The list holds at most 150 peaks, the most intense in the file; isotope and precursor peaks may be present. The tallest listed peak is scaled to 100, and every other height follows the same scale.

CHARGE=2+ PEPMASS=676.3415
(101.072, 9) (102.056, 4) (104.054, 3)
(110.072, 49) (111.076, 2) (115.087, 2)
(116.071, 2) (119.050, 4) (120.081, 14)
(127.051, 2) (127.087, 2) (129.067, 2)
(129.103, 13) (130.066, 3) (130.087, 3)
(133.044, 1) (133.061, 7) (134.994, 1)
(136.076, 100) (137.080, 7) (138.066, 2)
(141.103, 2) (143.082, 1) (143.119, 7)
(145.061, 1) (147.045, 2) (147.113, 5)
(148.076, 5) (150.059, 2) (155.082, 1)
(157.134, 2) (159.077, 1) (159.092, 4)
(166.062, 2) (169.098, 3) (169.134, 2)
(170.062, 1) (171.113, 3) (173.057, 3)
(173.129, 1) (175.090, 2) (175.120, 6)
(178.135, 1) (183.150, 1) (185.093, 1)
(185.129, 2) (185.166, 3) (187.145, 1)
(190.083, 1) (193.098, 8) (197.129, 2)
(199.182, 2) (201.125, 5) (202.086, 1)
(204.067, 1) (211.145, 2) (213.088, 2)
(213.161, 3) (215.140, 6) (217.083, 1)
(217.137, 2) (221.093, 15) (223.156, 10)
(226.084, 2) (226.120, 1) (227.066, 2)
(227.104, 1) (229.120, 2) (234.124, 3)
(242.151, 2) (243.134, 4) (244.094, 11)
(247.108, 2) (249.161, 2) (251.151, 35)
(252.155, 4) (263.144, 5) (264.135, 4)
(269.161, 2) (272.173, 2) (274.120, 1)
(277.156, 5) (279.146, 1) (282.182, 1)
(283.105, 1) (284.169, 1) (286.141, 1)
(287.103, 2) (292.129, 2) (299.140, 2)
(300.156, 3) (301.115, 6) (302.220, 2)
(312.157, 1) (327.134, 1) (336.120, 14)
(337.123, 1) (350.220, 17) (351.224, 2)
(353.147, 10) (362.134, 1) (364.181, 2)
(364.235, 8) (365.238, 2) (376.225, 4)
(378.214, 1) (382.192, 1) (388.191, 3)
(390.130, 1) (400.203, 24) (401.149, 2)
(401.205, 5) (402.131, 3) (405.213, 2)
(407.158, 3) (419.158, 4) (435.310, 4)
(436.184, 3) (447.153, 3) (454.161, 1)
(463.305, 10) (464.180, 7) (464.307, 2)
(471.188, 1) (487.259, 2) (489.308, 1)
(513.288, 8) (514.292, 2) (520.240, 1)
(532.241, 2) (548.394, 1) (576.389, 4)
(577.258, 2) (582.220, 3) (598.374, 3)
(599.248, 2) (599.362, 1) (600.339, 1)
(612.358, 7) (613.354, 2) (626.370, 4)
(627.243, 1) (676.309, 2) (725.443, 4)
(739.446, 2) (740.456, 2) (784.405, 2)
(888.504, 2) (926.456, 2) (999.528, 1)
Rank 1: YGDQYIVLHLM
Probability: 0.99
Close rivals: -
Modifications: none | Elemental formula: C63H94N14O17S | Monoisotopic mass: 1350.6642 Da | Mass error: +3.1 ppm | Matched intensity: 63% | Bond coverage: 9 of 10 | Protein: Bacterioferritin (bfr, Q1Q315) | Position in protein: 146-156
Labelled peaks: 101.072 -> immonium Q, 104.054 -> immonium M, 110.072 -> immonium H, 111.076 -> immonium H iso1, 136.076 -> immonium Y, 137.080 -> immonium Y iso1, 145.061 -> GD-28 internal, 150.059 -> y1, 173.057 -> GD internal, 185.166 -> IV-28 internal, 193.098 -> a2, 213.161 -> IV internal, 221.093 -> b2, 223.156 -> LH-28 internal, 244.094 -> DQ internal, 249.161 -> YI-28 internal, 251.151 -> LH internal, 252.155 -> LH internal iso1, 263.144 -> y2, 264.135 -> QY-28 internal, 277.156 -> YI internal, 292.129 -> QY internal, 301.115 -> GDQ internal, 336.120 -> b3, 337.123 -> b3 iso1, 350.220 -> VLH internal, 351.224 -> VLH internal iso1, 364.235 -> LHL internal, 365.238 -> LHL internal iso1, 376.225 -> YIV internal, 382.192 -> y3-18, 400.203 -> y3, 401.205 -> y3 iso1, 405.213 -> QYI internal, 407.158 -> DQY internal, 436.184 -> a4, 447.153 -> b4-17, 463.305 -> IVLH internal, 464.180 -> b4, 464.307 -> IVLH internal iso1, 489.308 -> YIVL internal, 513.288 -> y4, 514.292 -> y4 iso1, 520.240 -> DQYI internal, 599.248 -> a5, 612.358 -> y5, 627.243 -> b5, 725.443 -> y6, 888.504 -> y7

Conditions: Species listed for the study: Candidatus Kuenenia stuttgartensis and Candidatus Brocadia sapporoensis. Experimental condition: material: enrichment culture biomass. Peptides were generated by digestion with trypsin. The instrument was Q Exactive, and the fragmentation method was HCD.